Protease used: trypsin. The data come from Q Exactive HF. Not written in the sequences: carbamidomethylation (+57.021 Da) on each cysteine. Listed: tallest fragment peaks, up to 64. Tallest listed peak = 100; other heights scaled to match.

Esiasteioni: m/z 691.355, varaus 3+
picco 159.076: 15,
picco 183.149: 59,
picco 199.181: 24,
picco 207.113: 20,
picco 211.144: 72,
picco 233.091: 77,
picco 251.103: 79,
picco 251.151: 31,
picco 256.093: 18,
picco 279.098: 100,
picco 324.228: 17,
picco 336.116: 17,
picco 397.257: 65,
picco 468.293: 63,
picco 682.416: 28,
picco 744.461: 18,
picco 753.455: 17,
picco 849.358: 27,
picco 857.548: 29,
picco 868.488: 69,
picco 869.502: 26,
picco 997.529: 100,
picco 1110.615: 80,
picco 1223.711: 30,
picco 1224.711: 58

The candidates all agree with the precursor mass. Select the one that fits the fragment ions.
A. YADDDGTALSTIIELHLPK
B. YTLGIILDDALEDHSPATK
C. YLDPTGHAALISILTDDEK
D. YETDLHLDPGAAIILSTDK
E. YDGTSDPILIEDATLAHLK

(E)
Totals of matched b and y ions: 0 for A, 0 for B, 0 for C, 0 for D and 11 for E.

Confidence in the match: 0.99
Annotated peaks: 159.076 [int(GT)], 183.149 [int(PI-CO)], 211.144 [int(PI)], 251.103 [a2], 251.151 [int(HL)], 279.098 [b2], 324.228 [int(PIL)], 336.116 [b3], 397.257 [y3], 468.293 [y4], 682.416 [y6], 753.455 [y7], 849.358 [b8], 868.488 [y8], 997.529 [y9], 1110.615 [y10], 1223.711 [y11]